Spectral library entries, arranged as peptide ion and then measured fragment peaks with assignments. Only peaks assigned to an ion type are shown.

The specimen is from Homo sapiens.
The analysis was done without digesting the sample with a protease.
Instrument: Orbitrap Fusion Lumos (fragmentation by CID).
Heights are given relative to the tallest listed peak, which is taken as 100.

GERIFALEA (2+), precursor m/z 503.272
201.087 <19> <y2-H2O>, 219.097 <6> <y2>, 243.134 <3> <internal-LE>, 332.180 <4> <y3>, 343.173 <3> <b3>, 394.226 <3> <b7^2+>, 403.218 <3> <y4>, 449.742 <9> <b8-H2O^2+>,
456.256 <3> <b4>, 458.747 <100> <b8^2+>, 550.287 <1> <y5>, 603.324 <9> <b5>, 663.372 <2> <y6>, 674.362 <12> <b6>, 787.445 <49> <b7>, 916.490 <2> <b8>
Confidence: confident, 99%